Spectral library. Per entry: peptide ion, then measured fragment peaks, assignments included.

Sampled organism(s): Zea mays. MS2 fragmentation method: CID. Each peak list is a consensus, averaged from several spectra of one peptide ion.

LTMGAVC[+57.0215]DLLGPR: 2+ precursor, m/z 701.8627
290.1149 135 int TMG
302.1679 46
328.1601 47 b(3)-H2O
329.1862 156 y(3)
360.1837 74
361.1460 80 int TMGA
373.1861 45
375.2010 47 a(4)
403.1957 52 b(4)
442.2706 109 y(4)
446.2397 67 a(5)
456.2230 79 b(5)-H2O
465.2373 64 y(8)^2
474.2303 107 b(5)
550.7596 80
552.2497 59
555.2893 78 b(6)-H2O
555.3545 78 y(5)
573.2975 152 b(6)
592.7701 65
594.7874 377 y(11)^2
601.2810 92
645.3110 84 y(12)^2
645.8158 133
670.3820 206 y(6)
692.8287 157
693.8454 44
711.3471 65
720.3914 51
807.4056 48
816.4041 149
830.4068 999 y(7)
849.4191 51
929.4773 566 y(8)
961.4277 45 b(9)
1000.5150 252 y(9)
1004.4440 45
1057.5323 621 y(10)
1100.4974 183
1188.5706 322 y(11)
P(correct): 0.99